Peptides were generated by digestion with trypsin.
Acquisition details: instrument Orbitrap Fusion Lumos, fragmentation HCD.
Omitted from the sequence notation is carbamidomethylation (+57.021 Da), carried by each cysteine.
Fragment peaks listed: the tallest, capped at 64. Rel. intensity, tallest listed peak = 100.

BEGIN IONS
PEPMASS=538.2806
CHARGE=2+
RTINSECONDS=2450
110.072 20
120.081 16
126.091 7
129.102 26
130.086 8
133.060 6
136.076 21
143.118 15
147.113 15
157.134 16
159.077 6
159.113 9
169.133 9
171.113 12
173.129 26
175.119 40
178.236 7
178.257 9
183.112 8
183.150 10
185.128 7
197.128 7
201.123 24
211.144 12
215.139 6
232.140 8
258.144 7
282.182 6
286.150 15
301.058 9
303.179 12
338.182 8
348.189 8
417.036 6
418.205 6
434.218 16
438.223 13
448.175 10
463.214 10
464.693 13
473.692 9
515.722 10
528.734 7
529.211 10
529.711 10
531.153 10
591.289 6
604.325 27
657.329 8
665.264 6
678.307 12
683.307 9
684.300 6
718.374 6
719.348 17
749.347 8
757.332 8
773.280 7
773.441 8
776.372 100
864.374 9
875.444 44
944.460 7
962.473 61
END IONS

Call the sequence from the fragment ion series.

Since the precursor at m/z 538.2806 has charge 2+, its neutral mass is 1074.547 Da.

Reading from the C-terminal end, the y series starts at water plus a proton (19.018):
y1 175.119: +156.101 = R
y2 232.140: +57.021 = G
y3 303.179: +71.039 = A
y4 434.218: +131.039 = M
y 604.325: +170.107 = perhaps A + V, or G + L/I (order unknown)
y 719.348: +115.023 = D
y 776.372: +57.024 = G
y 875.444: +99.072 = V
y 962.473: +87.029 = S
Spacing between the final y ion and MH+: 113.08 = L/I

Result: LSVGD(170.107 Da)MAGR, incomplete where a mass is shown. I and L are not distinguished.

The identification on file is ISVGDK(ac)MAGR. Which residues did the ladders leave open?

- K(ac): calculated 170.106, observed 170.107
Whole peptide: calculated 1074.549 Da, measured 1074.547.

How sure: probable, 90%
Fragment annotation:
m/z 126.09: imm. K(ac)-NH3
m/z 143.12: imm. K(ac)
m/z 173.13: a2
m/z 175.12: y1
m/z 183.11: b2-H2O
m/z 201.12: b2
m/z 232.14: y2
m/z 282.18: b3-H2O
m/z 286.15: y3-NH3
m/z 303.18: y3
m/z 434.22: y4
m/z 438.22: y8++
m/z 604.33: y5
m/z 719.35: y6
m/z 776.37: y7
m/z 875.44: y8
m/z 944.46: y9-H2O
m/z 962.47: y9